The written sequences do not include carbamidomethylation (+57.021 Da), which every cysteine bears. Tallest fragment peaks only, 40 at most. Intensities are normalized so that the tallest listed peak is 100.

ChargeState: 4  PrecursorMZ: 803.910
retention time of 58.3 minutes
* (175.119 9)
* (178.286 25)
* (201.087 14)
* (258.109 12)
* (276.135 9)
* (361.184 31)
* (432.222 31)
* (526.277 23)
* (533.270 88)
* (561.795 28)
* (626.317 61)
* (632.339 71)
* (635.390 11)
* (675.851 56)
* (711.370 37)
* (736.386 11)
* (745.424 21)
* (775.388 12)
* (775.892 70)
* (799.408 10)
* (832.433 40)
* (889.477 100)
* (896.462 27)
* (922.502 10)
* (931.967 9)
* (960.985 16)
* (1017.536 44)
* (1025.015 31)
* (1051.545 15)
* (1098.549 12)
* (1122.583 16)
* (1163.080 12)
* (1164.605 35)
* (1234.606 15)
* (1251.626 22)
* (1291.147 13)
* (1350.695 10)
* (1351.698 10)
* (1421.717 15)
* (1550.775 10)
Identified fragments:
- y1, 175.119
- y3, 361.184
- y4, 432.222
- y5, 533.270
- y6, 632.339
- y7, 745.424
- y9, 889.477
- y10, 1017.536
- y11, 1164.605
- y14 2+, 775.388
- y17 2+, 931.967
- b5, 635.390
- b8, 922.502
- b9, 1051.545
- b9 2+, 526.277
- b10, 1122.583
- b10 2+, 561.795
- b11, 1251.626
- b11 2+, 626.317
- b12, 1350.695
- b12 2+, 675.851
- b13 2+, 711.370
- b14, 1550.775
- b14 2+, 775.892
- b15 2+, 832.433
- b16 2+, 896.462
- b17 2+, 960.985
- b18 2+, 1025.015
- b19 2+, 1098.549
- b22 2+, 1234.606
- b23 2+, 1291.147
- prec-H2O 4+, 799.408
- internal-EA, 201.087
- internal-QE, 258.109
- internal-QF, 276.135
- b12 13C, 1351.698
Interpretation: KHE[+14.0157]IISEAEAEVAEIQEQFQSGLVTAGER, probability 65%; else K[+14.0157]HEIISEAEAEVAEIQEQFQSGLVTAGER, probability 15%; else KHEIISE[+14.0157]AEAEVAEIQEQFQSGLVTAGER, probability 5%
Source protein: DNA-directed RNA polymerase subunit beta' (rpoC, P0A8T8) | Protein's organism: Escherichia coli | Observed mass: 3211.611 Da

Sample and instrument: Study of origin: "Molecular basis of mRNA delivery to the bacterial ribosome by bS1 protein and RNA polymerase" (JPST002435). The sample analysed here came from Escherichia coli. Sample details: fraction: peptide SEC fraction 5. Proteolysis: trypsin. The instrument in this experiment was Orbitrap Fusion Lumos; ions were fragmented by HCD.